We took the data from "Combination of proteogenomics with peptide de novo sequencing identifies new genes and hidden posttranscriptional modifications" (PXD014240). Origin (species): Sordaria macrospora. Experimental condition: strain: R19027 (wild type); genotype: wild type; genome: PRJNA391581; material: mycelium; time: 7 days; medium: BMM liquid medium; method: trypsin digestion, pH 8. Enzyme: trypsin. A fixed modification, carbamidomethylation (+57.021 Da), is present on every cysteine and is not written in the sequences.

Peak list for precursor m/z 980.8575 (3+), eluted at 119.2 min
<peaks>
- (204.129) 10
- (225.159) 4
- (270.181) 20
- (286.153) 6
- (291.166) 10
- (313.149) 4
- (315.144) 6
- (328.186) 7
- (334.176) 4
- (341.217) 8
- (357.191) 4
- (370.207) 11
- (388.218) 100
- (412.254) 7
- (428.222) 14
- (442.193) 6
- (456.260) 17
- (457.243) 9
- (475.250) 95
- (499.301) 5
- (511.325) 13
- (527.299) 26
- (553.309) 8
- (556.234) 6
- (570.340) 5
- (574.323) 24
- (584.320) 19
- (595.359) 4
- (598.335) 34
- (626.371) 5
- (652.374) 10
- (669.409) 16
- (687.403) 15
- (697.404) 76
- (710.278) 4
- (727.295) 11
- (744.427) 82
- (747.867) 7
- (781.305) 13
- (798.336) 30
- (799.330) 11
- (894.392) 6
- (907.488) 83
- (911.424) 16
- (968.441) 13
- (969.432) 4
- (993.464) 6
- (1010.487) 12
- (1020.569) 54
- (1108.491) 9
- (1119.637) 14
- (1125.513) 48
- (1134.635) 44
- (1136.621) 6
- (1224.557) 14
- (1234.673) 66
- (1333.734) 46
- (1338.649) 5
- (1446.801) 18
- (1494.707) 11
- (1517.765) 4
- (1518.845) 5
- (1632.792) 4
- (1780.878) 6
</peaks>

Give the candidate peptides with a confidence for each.
1. AVVWAGLPSQENGNALVDVLYGLVSPSGK | 0.99

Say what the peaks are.
270.181 is b3, 286.153 is int VW, 291.166 is y3, 313.149 is int PSQ, 315.144 is int WAG, 328.186 is int LVD, 334.176 is int LYG, 357.191 is int VWA, 370.207 is y4-H2O, 388.218 is y4, 442.193 is int PSQE, 456.260 is b4, 457.243 is y5-H2O, 475.250 is y5, 499.301 is a5, 527.299 is b5, 556.234 is int PSQEN, 574.323 is y6, 584.320 is b6, 669.409 is a7, 687.403 is y7, 697.404 is b7, 744.427 is y8, 907.488 is y9, 1020.569 is y10, 1119.637 is y11, 1234.673 is y12, 1333.734 is y13, 1446.801 is y14

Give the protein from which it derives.
Beta-glucosidase cel3A (SMACR_05638, A0A8S8ZIP8), residues 521 to 549.

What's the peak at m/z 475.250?
It is y5 at m/z 475.250: the last 5 residues (SPSGK), charge 1+.

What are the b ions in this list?
b3, b4, b5, b6 and b7.